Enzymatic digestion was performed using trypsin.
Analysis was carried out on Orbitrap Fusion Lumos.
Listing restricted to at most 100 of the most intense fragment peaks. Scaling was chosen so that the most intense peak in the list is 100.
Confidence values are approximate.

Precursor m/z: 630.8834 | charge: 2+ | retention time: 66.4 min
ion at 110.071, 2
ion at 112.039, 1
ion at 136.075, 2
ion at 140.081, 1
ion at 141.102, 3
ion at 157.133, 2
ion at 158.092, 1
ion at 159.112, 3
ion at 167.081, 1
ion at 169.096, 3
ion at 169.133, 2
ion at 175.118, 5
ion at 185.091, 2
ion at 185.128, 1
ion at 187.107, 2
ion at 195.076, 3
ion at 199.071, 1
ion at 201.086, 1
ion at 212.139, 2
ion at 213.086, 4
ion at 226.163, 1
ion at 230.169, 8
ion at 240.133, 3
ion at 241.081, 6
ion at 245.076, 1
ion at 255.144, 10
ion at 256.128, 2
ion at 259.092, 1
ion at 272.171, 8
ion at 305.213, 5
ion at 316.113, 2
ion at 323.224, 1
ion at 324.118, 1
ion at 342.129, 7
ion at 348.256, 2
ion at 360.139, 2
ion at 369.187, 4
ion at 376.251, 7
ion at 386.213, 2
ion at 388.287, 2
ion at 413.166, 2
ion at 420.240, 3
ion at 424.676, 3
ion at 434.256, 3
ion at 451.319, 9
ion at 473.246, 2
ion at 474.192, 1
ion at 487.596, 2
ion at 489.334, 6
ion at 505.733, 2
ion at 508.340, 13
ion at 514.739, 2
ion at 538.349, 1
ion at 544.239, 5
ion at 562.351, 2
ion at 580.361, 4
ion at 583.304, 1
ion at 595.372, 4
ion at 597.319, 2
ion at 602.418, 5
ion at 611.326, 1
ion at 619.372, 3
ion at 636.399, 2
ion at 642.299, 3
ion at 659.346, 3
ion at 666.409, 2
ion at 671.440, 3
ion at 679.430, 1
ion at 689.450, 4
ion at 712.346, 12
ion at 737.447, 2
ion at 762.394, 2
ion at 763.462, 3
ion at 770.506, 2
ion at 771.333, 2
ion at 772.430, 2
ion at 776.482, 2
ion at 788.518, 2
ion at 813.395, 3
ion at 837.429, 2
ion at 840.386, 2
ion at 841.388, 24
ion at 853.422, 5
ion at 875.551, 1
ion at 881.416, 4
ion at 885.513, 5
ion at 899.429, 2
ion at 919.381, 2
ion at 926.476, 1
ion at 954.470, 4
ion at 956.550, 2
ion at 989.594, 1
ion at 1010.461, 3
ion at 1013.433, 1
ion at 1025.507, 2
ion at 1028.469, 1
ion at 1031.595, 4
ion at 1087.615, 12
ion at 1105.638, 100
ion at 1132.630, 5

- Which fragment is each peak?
  175.118 [y1+]; 272.171 [y2+]; 386.213 [y3+]; 473.246 [y4+]; 659.346 [y6+]; 772.430 [y7+]; 885.513 [y8+]; 376.251 [b1+]; 489.334 [b2+]; 602.418 [b3+]; 689.450 [b4+]; 788.518 [b5+]; 875.551 [b6+]; 989.594 [b7+]; 158.092 [y1-NH3+]; 255.144 [y2-NH3+]; 369.187 [y3-NH3+]; 434.256 [y8-H2O++]; 671.440 [b4-H2O+]; 770.506 [b5-H2O+]; 348.256 [a1+]; 305.213 [intact tag]

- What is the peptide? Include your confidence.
  (tmtpro)-ALISVSNPR
Confidence: high, 99%

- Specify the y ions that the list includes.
  y1, y2, y3, y4, y6, y7 and y8.